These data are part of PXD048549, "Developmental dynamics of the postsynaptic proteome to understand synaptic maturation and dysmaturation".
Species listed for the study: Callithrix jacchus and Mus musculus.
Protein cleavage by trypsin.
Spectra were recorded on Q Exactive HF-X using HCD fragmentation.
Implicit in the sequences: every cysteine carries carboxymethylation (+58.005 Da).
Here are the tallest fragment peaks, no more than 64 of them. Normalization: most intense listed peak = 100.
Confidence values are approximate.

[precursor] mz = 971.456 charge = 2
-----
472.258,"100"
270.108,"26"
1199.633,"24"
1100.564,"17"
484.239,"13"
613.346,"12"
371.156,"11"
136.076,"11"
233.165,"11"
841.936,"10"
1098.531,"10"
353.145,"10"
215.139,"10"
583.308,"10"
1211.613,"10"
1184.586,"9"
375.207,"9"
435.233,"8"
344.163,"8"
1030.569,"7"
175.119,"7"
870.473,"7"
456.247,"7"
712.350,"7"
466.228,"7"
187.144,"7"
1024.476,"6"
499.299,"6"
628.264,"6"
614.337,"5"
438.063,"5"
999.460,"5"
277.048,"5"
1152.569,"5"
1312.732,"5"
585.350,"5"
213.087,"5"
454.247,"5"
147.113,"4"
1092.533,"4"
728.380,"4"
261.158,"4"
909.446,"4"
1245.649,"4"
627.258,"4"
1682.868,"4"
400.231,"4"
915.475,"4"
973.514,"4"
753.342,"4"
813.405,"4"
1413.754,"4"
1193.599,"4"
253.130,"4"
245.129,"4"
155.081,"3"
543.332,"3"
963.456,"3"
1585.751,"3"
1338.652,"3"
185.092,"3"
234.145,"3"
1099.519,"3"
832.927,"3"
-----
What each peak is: 175.119: y1; 435.233: y3; 909.446: y7; 1024.476: y8; 1152.569: y9; 1338.652: y10; 215.139: b2; 187.144: a2; 136.076: Imm-Y
Peptide call: TLVECWKDCLSIPYR (prob. 90%)
PTMs: only the fixed ones
Theoretical neutral mass: 1940.9012 Da
Explained intensity: 12%
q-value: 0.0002
Source protein: DNA-dependent protein kinase catalytic subunit (PRKDC, A0A5F4W476)
Precursor neutral mass: 1940.897 Da